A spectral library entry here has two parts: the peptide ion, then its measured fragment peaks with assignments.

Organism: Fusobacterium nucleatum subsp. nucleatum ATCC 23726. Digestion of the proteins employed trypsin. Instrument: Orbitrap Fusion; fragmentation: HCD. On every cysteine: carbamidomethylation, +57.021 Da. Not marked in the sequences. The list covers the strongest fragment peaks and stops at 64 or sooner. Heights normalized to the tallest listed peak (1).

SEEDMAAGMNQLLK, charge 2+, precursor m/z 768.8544
129.102 , 0.40 y1-H2O;
130.086 , 0.23 y1-NH3;
136.076 , 0.44;
147.113 , 0.45 y1;
171.077 , 0.20;
173.129 , 0.11;
173.456 , 0.13;
175.119 , 0.13;
185.165 , 0.37;
187.145 , 0.21;
189.087 , 0.76 a2;
197.129 , 0.15;
199.072 , 0.16 b2-H2O;
199.181 , 0.21;
200.140 , 0.43;
201.124 , 0.14;
203.103 , 0.13;
213.160 , 0.22;
215.140 , 0.36;
217.082 , 1.00 b2;
227.067 , 0.14;
228.135 , 0.30;
230.078 , 0.11;
230.114 , 0.50;
231.098 , 0.37;
243.110 , 0.26;
243.135 , 0.23;
245.078 , 0.26;
247.075 , 0.12;
249.161 , 0.17;
255.098 , 0.13;
260.198 , 0.23 y2;
341.220 , 0.11;
342.203 , 0.12;
343.200 , 0.11;
344.183 , 0.12;
346.126 , 0.17 b3;
356.110 , 0.14;
356.195 , 0.13 internal NQL;
358.108 , 0.15;
373.282 , 0.15 y3;
374.151 , 0.13 internal MNQ;
420.211 , 0.16;
431.172 , 0.12 internal GMNQ;
443.143 , 0.18 b4-H2O;
461.154 , 0.29 b4;
501.342 , 0.12 y4;
516.195 , 0.12;
549.254 , 0.12;
615.386 , 0.17 y5;
746.425 , 0.11 y6;
803.449 , 0.52 y7;
874.487 , 0.52 y8;
937.539 , 0.11;
945.525 , 0.41 y9;
967.464 , 0.14;
997.491 , 0.24;
1030.573 , 0.14;
1076.563 , 0.13 y10;
1082.501 , 0.11;
1094.568 , 0.13;
1124.647 , 0.14;
1193.627 , 0.12;
1195.593 , 0.12
Posterior probability: 0.99

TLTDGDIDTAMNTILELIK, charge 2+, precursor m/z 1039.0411
171.077 , 0.04;
187.145 , 1.00 a2;
189.088 , 0.06 internal TD-CO;
197.129 , 0.04 b2-H2O;
199.181 , 0.05;
215.140 , 0.57 b2;
216.099 , 0.05 internal NT;
217.083 , 0.25 internal TD;
243.135 , 0.12 internal LE;
256.094 , 0.04 internal TDG-H2O;
260.198 , 0.14 y2;
270.109 , 0.04;
274.104 , 0.11 internal TDG;
288.084 , 0.18 internal DGD;
298.177 , 0.05 b3-H2O;
312.157 , 0.06 internal LTD-H2O;
316.188 , 0.12 b3;
329.183 , 0.05 internal NTI;
330.167 , 0.05 internal LTD;
347.140 , 0.04 internal MNT;
356.220 , 0.15 internal ILE;
369.179 , 0.05;
371.121 , 0.18;
373.282 , 0.16 y3;
389.132 , 0.60 internal TDGD;
401.168 , 0.07 internal DGDI;
413.205 , 0.06 b4-H2O;
418.177 , 0.05 internal TAMN;
431.216 , 0.05 b4;
469.304 , 0.05 internal ILEL;
470.226 , 0.04 b5-H2O;
474.222 , 0.08;
484.206 , 0.11;
484.315 , 0.05 y4-H2O;
502.216 , 0.15;
502.326 , 0.22 y4;
513.251 , 0.05;
567.243 , 0.09;
571.311 , 0.05;
585.254 , 0.19 b6-H2O;
599.231 , 0.06;
603.265 , 0.13 b6;
615.411 , 0.31 y5;
616.243 , 0.07;
617.243 , 0.10;
634.253 , 0.08;
698.338 , 0.05 b7-H2O;
728.496 , 0.10 y6;
729.327 , 0.11;
730.321 , 0.08;
747.338 , 0.07;
829.544 , 0.10 y7;
843.402 , 0.06;
860.422 , 0.04;
943.587 , 0.15 y8;
971.456 , 0.05;
972.447 , 0.05;
989.466 , 0.05;
1074.628 , 0.19 y9;
1145.664 , 0.16 y10;
1246.713 , 0.17 y11;
1344.725 , 0.05 y12-NH3;
1361.740 , 0.28 y12;
1474.826 , 0.07 y13
Posterior probability: 0.99

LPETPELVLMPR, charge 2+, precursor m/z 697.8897
127.087 , 0.03;
129.102 , 0.04;
147.113 , 0.02;
173.453 , 0.08;
175.119 , 0.03 y1;
183.149 , 0.12 a2;
185.165 , 0.03;
186.124 , 0.05;
187.144 , 0.03;
199.108 , 0.17 internal TP;
211.144 , 0.14 b2;
212.103 , 0.03;
213.088 , 0.03 internal ET-H2O;
217.134 , 0.02;
227.103 , 0.44 internal PE;
231.098 , 0.02 internal ET;
244.130 , 0.03;
255.146 , 0.07 y2-NH3;
267.150 , 0.07;
272.172 , 0.10 y2;
284.125 , 0.05;
286.156 , 0.02;
288.203 , 0.02;
295.144 , 0.02;
300.156 , 0.03;
310.140 , 0.08 internal PET-H2O;
322.177 , 0.04 b3-H2O;
328.151 , 0.26 internal PET;
340.187 , 0.17 b3;
355.199 , 0.03;
357.251 , 0.05;
386.187 , 0.02 y3-NH3;
401.288 , 0.03;
403.213 , 0.07 y3;
413.241 , 0.03 a4;
423.225 , 0.03 b4-H2O;
439.256 , 0.05 internal PELV;
441.235 , 0.06 b4;
453.247 , 0.02;
477.777 , 0.07 y8^2+;
516.298 , 0.14 y4;
519.295 , 0.05 y9-H2O^2+;
528.300 , 0.03 y9^2+;
552.340 , 0.03 internal PELVL;
615.364 , 0.15 y5;
617.363 , 0.03;
632.344 , 0.04 y11-H2O^2+;
641.348 , 0.02 y11^2+;
683.383 , 0.02 internal PELVLM;
714.417 , 0.05;
716.430 , 0.03;
721.352 , 0.03;
728.451 , 0.19 y6;
813.485 , 0.04;
857.493 , 0.09 y7;
879.493 , 0.04;
954.546 , 1.00 y8;
1011.567 , 0.05;
1049.492 , 0.02;
1055.594 , 0.24 y9;
1108.564 , 0.05;
1166.625 , 0.05 y10-H2O;
1184.635 , 0.24 y10;
1281.690 , 0.06 y11
Posterior probability: 0.99

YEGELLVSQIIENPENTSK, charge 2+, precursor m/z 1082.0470
159.092 , 0.08;
173.455 , 0.09;
175.119 , 0.11;
187.072 , 0.09 internal EG;
199.181 , 0.13 internal LL-CO;
201.124 , 0.10;
216.098 , 0.13 internal SQ;
227.176 , 0.17 internal LL;
234.145 , 0.08 y2;
243.135 , 0.15 internal EL;
244.109 , 0.34;
265.119 , 0.18 a2;
272.161 , 0.08;
293.114 , 0.29 b2;
298.105 , 0.07 internal EGE-H2O;
300.156 , 0.34 internal GEL;
316.115 , 0.14 internal EGE;
329.183 , 0.12 internal SQI;
335.194 , 0.09 y3;
341.146 , 0.15 internal ENP;
350.136 , 0.20 b3;
357.193 , 0.12;
361.178 , 0.08;
365.183 , 0.10;
411.189 , 0.14;
413.241 , 0.09 internal GELL;
429.200 , 0.12 internal EGEL;
434.157 , 0.07;
442.195 , 0.08 internal PENT;
449.237 , 0.20 y4;
451.184 , 0.07 a4;
479.179 , 0.21 b4;
524.273 , 0.08;
542.284 , 0.13;
547.242 , 0.17;
564.268 , 0.13 a5;
592.263 , 0.15 b5;
593.343 , 0.07;
646.312 , 0.08;
657.323 , 0.11 y6-H2O;
658.310 , 0.12 y6-NH3;
675.333 , 1.00 y6;
677.351 , 0.13 a6;
702.392 , 0.10;
705.349 , 0.11 b6;
772.352 , 0.12 y7-NH3;
789.377 , 0.39 y7;
902.509 , 0.11;
918.420 , 0.28 y8;
973.488 , 0.17;
1031.512 , 0.26 y9;
1144.587 , 0.19 y10;
1145.561 , 0.09;
1146.572 , 0.17;
1277.619 , 0.12;
1281.793 , 0.12;
1292.605 , 0.14;
1359.679 , 0.45 y12;
1437.650 , 0.16;
1458.747 , 0.19 y13;
1492.724 , 0.12;
1565.706 , 0.08;
1571.828 , 0.09 y14;
1694.752 , 0.08
Posterior probability: 0.99